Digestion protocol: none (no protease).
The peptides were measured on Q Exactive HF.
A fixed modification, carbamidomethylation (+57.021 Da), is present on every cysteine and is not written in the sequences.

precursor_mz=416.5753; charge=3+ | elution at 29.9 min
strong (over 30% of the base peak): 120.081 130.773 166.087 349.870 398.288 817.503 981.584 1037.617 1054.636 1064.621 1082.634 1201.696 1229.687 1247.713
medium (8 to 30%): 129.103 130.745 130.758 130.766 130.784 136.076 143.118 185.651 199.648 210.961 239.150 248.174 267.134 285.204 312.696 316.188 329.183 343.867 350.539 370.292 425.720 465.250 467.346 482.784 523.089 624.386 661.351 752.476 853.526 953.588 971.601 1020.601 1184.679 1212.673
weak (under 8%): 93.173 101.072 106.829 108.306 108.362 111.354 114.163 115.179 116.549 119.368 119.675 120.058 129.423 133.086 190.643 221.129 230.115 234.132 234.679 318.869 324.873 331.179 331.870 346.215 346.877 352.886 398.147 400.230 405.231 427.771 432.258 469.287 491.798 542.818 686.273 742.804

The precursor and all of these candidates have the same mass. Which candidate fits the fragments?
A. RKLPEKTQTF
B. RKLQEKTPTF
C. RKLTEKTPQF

Option A: RKLPEKTQTF.

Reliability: 0.99
Ion assignments:
imm Q: 101.072
imm F: 120.081
y1: 166.087
b3-H2O++: 190.643
b3++: 199.648
b4++: 248.174
y2: 267.134
b2: 285.204
b5++: 312.696
a3: 370.292
b3: 398.288
y7++: 425.720
b8-NH3++: 482.784
b5: 624.386
b6: 752.476
b7: 853.526
a8: 953.588
b8: 981.584
a9: 1054.636
b9-H2O: 1064.621
b9: 1082.634
precursor: 1247.713